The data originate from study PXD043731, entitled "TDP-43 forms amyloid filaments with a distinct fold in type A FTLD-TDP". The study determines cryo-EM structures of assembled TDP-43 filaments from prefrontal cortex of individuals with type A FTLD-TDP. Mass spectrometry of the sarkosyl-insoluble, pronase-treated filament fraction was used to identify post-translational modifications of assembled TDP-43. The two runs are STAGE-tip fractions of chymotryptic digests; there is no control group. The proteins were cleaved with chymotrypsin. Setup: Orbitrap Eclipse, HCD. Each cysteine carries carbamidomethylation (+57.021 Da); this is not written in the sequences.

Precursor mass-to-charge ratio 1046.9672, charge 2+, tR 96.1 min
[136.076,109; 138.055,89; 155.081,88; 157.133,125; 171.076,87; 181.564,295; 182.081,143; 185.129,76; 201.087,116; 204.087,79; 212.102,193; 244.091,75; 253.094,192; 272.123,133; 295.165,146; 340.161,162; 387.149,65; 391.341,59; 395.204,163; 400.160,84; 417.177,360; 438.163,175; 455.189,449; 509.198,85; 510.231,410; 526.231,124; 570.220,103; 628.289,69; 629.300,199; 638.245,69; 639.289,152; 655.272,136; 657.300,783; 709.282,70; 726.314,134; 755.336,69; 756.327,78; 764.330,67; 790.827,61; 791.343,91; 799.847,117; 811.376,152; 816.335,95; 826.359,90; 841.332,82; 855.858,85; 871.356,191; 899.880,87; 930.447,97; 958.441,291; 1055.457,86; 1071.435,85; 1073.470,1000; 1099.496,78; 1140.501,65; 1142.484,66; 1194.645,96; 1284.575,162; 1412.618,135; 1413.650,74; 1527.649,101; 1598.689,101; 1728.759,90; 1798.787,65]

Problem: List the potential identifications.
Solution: GSIHDFPGFDPNQDAEALY [0.99]

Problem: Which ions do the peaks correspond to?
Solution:
182.081 → y1+
295.165 → y2+
395.204 → b4+
510.231 → b5+
657.300 → b6+
811.376 → b8+
958.441 → b9+
1073.470 → b10+
1284.575 → b12+
1412.618 → b13+
1527.649 → b14+
764.330 → b14++
1598.689 → b15+
799.847 → b15++
899.880 → b17++
639.289 → b6-H2O+
1055.457 → b10-H2O+
855.858 → b16-NH3++
629.300 → a6+
930.447 → a9+
155.081 → internal PG
157.133 → internal AL-CO
185.129 → internal AL
201.087 → internal AE
212.102 → internal PN
244.091 → internal QD
253.094 → internal HD
272.123 → internal AEA
340.161 → internal PNQ
387.149 → internal DAEA
400.160 → internal HDF
417.177 → internal DFPG
455.189 → internal DPNQ
655.272 → internal PNQDAE
136.076 → immonium Y